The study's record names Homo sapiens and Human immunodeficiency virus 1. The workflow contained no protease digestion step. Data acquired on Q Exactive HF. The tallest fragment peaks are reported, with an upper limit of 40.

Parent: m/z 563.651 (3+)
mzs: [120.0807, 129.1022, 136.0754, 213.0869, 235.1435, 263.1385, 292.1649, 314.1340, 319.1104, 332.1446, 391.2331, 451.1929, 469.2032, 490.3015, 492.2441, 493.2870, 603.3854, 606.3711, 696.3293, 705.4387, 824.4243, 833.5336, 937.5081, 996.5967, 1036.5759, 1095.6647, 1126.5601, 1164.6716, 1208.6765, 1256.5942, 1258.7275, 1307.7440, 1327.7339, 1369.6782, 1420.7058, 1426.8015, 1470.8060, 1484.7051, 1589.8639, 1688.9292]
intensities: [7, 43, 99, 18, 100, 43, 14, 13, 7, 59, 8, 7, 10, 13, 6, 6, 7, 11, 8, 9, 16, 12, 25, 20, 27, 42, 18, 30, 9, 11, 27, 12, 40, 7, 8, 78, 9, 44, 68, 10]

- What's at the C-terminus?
  That is threonine (T).

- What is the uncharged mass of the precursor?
  The neutral mass is 1687.931 Da, from (m/z − 1.00728) × 3.

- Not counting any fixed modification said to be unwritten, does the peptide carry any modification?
  No, nothing to report.

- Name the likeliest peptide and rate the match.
  VYVYKVLKQVHPDT (99%)

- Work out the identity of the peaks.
  136.0754 [immonium Y]; 213.0869 [int. PD]; 235.1435 [a2]; 263.1385 [b2]; 292.1649 [int. YK]; 314.1340 [y3-H2O]; 332.1446 [y3]; 391.2331 [int. VYK]; 451.1929 [y4-H2O]; 469.2032 [y4]; 490.3015 [int. VYKV]; 493.2870 [int. KQVH]; 696.3293 [y6]; 824.4243 [y7]; 937.5081 [y8]; 1036.5759 [y9]; 1164.6716 [y10]; 1327.7339 [y11]; 1426.8015 [y12]; 1589.8639 [y13]; 1688.9292 [precursor]

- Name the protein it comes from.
  Histone H2B type 1-D (H2BC5, P58876, Homo sapiens), residues 40 to 53; it is shared, with other genes numbering 8.

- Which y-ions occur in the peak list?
  y3, y4, y6, y7, y8, y9, y10, y11, y12 and y13.

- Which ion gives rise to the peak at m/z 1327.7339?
  That peak, m/z 1327.7339, is y11: the last 11 residues (YKVLKQVHPDT), charge 1+.

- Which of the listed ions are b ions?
  b2.